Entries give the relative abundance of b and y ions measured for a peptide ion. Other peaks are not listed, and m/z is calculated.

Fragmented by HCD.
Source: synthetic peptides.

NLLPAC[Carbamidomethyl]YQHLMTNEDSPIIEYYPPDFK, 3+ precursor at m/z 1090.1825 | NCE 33
147.113|10 <y1>; 228.134|44 <b2>; 294.181|12 <y2>; 341.218|34 <b3>; 506.261|10 <y4>
603.314|100 <y5>; 766.377|15 <y6>; 929.440|6 <y7>; 1058.483|12 <y8>; 1171.567|10 <y9>
1284.651|4 <y10>; 1381.704|6 <y11>; 1464.665|6 <y24++>

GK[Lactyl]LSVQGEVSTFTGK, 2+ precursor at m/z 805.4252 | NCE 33
147.113|9 <y1>; 204.134|11 <y2>; 258.145|100 <b2>; 305.182|17 <y3>; 371.229|40 <b3>
452.250|14 <y4>; 458.261|7 <b4>; 553.298|12 <y5>; 557.329|2 <b5>; 640.330|27 <y6>
739.398|12 <y7>; 868.441|5 <y8>; 925.463|43 <y9>; 1053.521|31 <y10>; 1152.589|16 <y11>
1239.622|41 <y12>; 1352.706|20 <y13>

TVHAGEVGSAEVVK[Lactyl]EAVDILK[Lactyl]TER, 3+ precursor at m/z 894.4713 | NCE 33
175.119|43 <y1>; 201.123|5 <b2>; 304.162|13 <y2>; 338.182|12 <b3>; 405.209|45 <y3>
409.219|8 <b4>; 455.225|4 <b10++>; 519.746|7 <b11++>; 569.280|13 <b12++>; 595.283|14 <b6>
605.325|63 <y4>; 694.352|22 <b7>; 718.409|48 <y5>; 723.396|4 <y11++>; 783.394|9 <b15++>
818.912|6 <b16++>; 831.493|37 <y6>; 838.405|9 <b9>; 909.442|20 <b10>; 946.520|100 <y7>
1038.485|70 <b11>; 1045.589|70 <y8>; 1116.626|78 <y9>; 1137.553|55 <b12>; 1236.622|67 <b13>
1245.668|70 <y10>; 1436.738|10 <b14>; 1445.785|38 <y11>; 1544.853|10 <y12>

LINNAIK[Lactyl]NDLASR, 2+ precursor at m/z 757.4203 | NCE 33
175.119|14 <y1>; 227.175|18 <b2>; 262.151|10 <y2>; 333.188|13 <y3>; 341.218|7 <b3>
438.233|9 <y7++>; 446.272|27 <y4>; 455.261|3 <b4>; 494.775|3 <y8++>; 526.298|18 <b5>
561.299|11 <y5>; 675.342|41 <y6>; 875.458|100 <y7>; 988.542|78 <y8>; 1059.579|38 <y9>
1173.622|28 <y10>; 1287.665|47 <y11>; 1400.749|2 <y12>

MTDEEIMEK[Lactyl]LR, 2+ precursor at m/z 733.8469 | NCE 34
175.119|38 <y1>; 233.095|17 <b2>; 288.203|11 <y2>; 348.122|12 <b3>; 477.165|8 <b4>
488.319|25 <y3>; 606.208|9 <b5>; 617.362|36 <y4>; 719.292|4 <b6>; 748.402|100 <y5>
861.486|77 <y6>; 990.529|56 <y7>; 1119.571|35 <y8>; 1234.598|69 <y9>; 1335.646|24 <y10>

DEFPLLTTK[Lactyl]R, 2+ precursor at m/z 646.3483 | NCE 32
175.119|44 <y1>; 245.077|88 <b2>; 345.711|1 <y5++>; 375.235|3 <y2>; 392.145|5 <b3>
450.779|36 <y7++>; 476.283|12 <y3>; 489.198|4 <b4>; 524.313|10 <y8++>; 559.292|1 <b9++>
577.330|37 <y4>; 690.414|52 <y5>; 715.366|1 <b6>; 803.499|20 <y6>; 900.551|100 <y7>
1047.620|8 <y8>; 1117.578|1 <b9>

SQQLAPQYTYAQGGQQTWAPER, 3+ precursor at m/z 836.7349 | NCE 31
175.119|29 <y1>; 216.098|43 <b2>; 304.162|4 <y2>; 329.669|1 <y5++>; 344.156|48 <b3>
380.193|1 <y6++>; 401.214|100 <y3>; 444.222|2 <y7++>; 457.241|28 <b4>; 472.251|62 <y4>
528.278|30 <b5>; 625.330|4 <b6>; 629.302|4 <y11++>; 658.331|38 <y5>; 664.821|2 <y12++>
746.352|1 <y13++>; 753.389|6 <b7>; 759.378|29 <y6>; 878.408|1 <y15++>; 887.437|26 <y7>
942.437|1 <y16++>; 990.964|9 <y17++>; 1015.496|6 <y8>; 1017.500|4 <b9>; 1026.482|3 <y18++>
1072.517|16 <y9>; 1129.538|40 <y10>; 1180.563|3 <b10>; 1251.600|1 <b11>; 1257.597|16 <y11>
1328.634|14 <y12>; 1491.698|10 <y13>; 1493.702|3 <b14>; 1592.745|4 <y14>; 1621.760|1 <b15>
1755.808|2 <y15>; 1883.867|1 <y16>; 1980.920|1 <y17>

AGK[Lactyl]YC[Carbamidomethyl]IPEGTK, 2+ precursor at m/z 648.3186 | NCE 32
129.066|7 <b2>; 147.113|32 <y1>; 248.160|1 <y2>; 305.182|13 <y3>; 329.182|86 <b3>
402.700|1 <y7++>; 492.245|5 <b4>; 531.277|100 <y5>; 612.800|16 <y10++>; 644.361|18 <y6>
804.392|1 <y7>; 862.413|19 <b7>; 967.455|1 <y8>; 1224.593|1 <y10>

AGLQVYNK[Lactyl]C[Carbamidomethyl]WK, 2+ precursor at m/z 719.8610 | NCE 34
129.066|9 <b2>; 147.113|37 <y1>; 242.150|100 <b3>; 333.192|23 <y2>; 370.208|36 <b4>
469.277|9 <b5>; 632.340|5 <b6>; 946.499|3 <b8>; 1292.609|6 <b10>